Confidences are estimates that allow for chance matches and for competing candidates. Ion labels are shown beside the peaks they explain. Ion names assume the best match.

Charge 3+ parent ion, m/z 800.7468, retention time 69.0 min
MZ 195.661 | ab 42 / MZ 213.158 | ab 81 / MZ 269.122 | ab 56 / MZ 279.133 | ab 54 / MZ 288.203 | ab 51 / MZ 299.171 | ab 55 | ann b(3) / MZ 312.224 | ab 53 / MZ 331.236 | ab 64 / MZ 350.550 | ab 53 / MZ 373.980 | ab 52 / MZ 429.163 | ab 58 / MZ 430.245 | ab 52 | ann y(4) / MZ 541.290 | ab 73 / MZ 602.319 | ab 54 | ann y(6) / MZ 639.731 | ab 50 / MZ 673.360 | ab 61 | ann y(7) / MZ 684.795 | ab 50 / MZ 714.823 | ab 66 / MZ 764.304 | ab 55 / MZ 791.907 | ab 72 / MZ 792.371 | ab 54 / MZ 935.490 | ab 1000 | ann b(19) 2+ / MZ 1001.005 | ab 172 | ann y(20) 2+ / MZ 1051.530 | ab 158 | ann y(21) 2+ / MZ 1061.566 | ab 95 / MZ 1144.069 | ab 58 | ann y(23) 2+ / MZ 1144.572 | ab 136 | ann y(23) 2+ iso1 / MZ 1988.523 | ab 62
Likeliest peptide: IGQTMPTSLRETGQGGLAATPTGR (prob. 0.90)
Modifications: none
Molecular formula: C99H170N32O35S
Intensity explained: 60%
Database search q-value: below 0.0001
Organism: Bacillus atrophaeus
Precursor neutral mass: 2399.219 Da
Residues the ladder does not order: G2-Q3, M5-L17, P21-R24

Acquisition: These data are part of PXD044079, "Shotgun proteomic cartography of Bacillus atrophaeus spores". The sample is from Bacillus atrophaeus ATCC 9372. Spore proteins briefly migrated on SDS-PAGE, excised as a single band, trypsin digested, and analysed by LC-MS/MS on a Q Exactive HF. Experimental condition: strain: ATCC 9372; material: spores; extract: SDS-PAGE single band, trypsin digest. Peptides were generated by digestion with trypsin. Recorded on Q Exactive HF.